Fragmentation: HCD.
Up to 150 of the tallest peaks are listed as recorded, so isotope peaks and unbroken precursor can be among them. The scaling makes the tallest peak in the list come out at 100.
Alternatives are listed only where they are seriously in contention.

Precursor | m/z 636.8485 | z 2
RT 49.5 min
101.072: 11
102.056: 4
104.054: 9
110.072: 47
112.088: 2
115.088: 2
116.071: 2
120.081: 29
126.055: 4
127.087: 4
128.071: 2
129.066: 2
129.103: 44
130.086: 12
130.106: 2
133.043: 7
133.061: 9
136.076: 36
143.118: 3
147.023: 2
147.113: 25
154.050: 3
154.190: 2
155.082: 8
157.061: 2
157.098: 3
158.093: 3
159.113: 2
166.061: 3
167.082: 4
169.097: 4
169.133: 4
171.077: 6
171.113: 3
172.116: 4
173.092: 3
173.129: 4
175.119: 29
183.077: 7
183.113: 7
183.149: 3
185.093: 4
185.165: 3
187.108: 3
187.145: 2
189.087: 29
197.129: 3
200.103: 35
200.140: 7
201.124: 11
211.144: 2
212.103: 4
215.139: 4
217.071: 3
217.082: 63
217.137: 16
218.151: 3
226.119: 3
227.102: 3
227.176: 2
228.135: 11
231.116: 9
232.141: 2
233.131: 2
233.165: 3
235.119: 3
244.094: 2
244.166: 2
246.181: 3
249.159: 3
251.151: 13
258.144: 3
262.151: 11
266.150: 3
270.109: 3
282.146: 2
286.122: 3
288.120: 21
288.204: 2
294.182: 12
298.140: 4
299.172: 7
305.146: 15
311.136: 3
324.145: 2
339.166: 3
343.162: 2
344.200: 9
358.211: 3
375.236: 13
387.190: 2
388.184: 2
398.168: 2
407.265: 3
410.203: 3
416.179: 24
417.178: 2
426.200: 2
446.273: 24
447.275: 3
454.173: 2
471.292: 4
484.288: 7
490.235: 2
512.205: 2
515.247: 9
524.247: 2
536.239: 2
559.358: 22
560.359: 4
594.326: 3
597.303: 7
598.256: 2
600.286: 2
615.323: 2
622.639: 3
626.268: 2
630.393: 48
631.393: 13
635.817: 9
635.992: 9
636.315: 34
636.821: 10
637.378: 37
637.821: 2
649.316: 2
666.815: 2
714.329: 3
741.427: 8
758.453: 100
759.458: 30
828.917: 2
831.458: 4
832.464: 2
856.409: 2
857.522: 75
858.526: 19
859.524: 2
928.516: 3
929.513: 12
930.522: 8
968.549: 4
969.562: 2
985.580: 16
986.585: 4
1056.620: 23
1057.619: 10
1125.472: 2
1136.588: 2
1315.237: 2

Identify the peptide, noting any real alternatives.
SEAQVQALALSR
Confidence: firm

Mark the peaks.
Q immonium 101.072, E immonium 102.056, R-NH3 immonium 112.088, y1-NH3 158.093, int(LS-CO) 173.129, y1 175.119, int(LS-H2O) 183.113, a2 189.087, int(AQ) 200.103, int(QV-CO) 200.140, int(LS) 201.124, b2 217.082, int(QV) 228.135, y2 262.151, b3-H2O 270.109, b3 288.120, int(AQV) 299.172, y3-NH3 358.211, y3 375.236, a4 388.184, b4-H2O 398.168, b4 416.179, y4 446.273, y4+i 447.275, y9-H2O^2 484.288, b5 515.247, y5 559.358, y5+i 560.359, y6 630.393, y6+i 631.393, y7-NH3 741.427, y7 758.453, y7+i 759.458, y8 857.522, y8+i 858.526, y8+2i 859.524, y9-NH3 968.549, y9 985.580, y9+i 986.585, y10 1056.620, y10+i 1057.619

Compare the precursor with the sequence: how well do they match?
Theory gives m/z 636.8490; the error is then -0.7 ppm.

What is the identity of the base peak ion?
At m/z 758.453: y7, corresponding to the last 7 residues (QALALSR), charge 1+.

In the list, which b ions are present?
b2, b3, b4 and b5.

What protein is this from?
Transcriptional regulator ATRX (ATRX, P46100), residues 2365 to 2376.